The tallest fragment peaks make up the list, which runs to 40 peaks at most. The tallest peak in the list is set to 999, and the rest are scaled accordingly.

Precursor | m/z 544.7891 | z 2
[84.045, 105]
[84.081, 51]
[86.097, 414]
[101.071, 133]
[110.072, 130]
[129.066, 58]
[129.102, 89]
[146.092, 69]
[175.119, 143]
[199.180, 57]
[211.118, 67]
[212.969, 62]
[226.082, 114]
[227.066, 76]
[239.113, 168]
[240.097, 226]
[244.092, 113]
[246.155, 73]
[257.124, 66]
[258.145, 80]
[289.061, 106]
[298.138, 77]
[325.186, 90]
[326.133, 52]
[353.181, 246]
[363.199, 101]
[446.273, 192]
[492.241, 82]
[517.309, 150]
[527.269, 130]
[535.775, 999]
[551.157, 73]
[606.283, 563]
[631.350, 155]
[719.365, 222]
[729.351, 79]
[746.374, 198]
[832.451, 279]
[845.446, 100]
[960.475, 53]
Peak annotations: y5 at 606.283, L/I immonium at 86.097, y7 at 832.451, b3-NH3 at 353.181, b2-NH3 at 240.097, y6 at 719.365, b2-H2O at 239.113, y1 at 175.119, a1 at 101.071, E-H2O immonium at 84.045, y3 at 363.199, y4 at 492.241, b2 at 257.124
First choice: QQLINETSR
Match probability: 0.99
Could also be: nothing close
Mods: none; Molecular formula: C44H77N15O17; Share of listed intensity explained: 44%; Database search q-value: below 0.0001; Protein match: Coiled-coil domain containing 90B (CCDC90B, A0AAA9TGQ0); Residues: 250-258; Neutral mass: 1087.564 Da; Order not shown by the fragments: T7-S8
Likely co-fragmented peptide: QDVDNASLAR/2 at m/z 544.77, with b2 at 244.092, y2 at 246.155, y4 at 446.273, y5 at 517.309, y6 at 631.350, y7 at 746.374, y8 at 845.446, y9 at 960.475

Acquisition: Origin (species): Bos taurus. Conditions of this sample: strain: German Holstein; material: kidney cortex and medulla; medium: total mixed ration, 15% crude protein. The digesting enzyme was trypsin. Data acquired on Q Exactive HF.